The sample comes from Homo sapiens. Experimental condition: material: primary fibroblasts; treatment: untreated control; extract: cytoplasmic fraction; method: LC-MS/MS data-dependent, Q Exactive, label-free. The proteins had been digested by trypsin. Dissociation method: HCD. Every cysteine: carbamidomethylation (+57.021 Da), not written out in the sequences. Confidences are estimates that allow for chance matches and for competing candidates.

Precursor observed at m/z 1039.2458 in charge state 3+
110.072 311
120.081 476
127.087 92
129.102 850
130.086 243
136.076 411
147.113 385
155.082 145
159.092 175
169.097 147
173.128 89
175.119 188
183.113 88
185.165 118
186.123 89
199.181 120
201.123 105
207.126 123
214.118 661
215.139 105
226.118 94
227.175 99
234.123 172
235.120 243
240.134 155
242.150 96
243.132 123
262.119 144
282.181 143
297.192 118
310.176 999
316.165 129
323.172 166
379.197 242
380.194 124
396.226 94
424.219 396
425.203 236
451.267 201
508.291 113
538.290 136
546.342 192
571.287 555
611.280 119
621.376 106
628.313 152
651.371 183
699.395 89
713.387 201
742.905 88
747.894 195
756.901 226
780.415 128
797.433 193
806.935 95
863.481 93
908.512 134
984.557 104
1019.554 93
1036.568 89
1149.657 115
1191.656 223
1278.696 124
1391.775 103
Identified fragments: y1 +K 147.113; y3 +DY 425.203; y4 +L 538.290; y5 +L 651.371; y6 +E 780.415; y7 +K 908.512; y8 +Q 1036.568; y9 +I 1149.657; y10 +E 1278.696; y11 +L 1391.775; b3 +[Gln->pyro-Glu]-QVV 310.176; b4 +N 424.219; b5 +F 571.287; b6 +G 628.313; b12 1191.656; b14++ +PH 713.387; b15++ +S 756.901; y1-H2O 129.102; y1-NH3 130.086; b6-NH3 611.280; b15-H2O++ 747.894; b16-H2O++ 797.433; a2 183.113; a3 282.181; a4 396.226; internal GP-CO 127.087; internal GP 155.082; internal PA 169.097; internal VN-CO 186.123; internal LL-CO 199.181; internal PH-CO 207.126; internal VN 214.118; internal LE-CO 215.139; internal GPA 226.118; internal LL 227.175; internal NF-CO 234.123; internal PH 235.120; internal IQ 242.150; internal LE 243.132; internal NF 262.119; internal PAK 297.192; internal PGPA 323.172; internal PGPAK 451.267; imm. H 110.072; imm. F 120.081; imm. Y 136.076
Candidate: [Gln->pyro-Glu]-QVVNFGPGPAKLPHSVLLEIQKELLDYK - 99%
Elemental formula: C146H231N35O40; Error: +1.2 ppm; Bonds covered: 17 of 27; Neutral mass: 3114.716 Da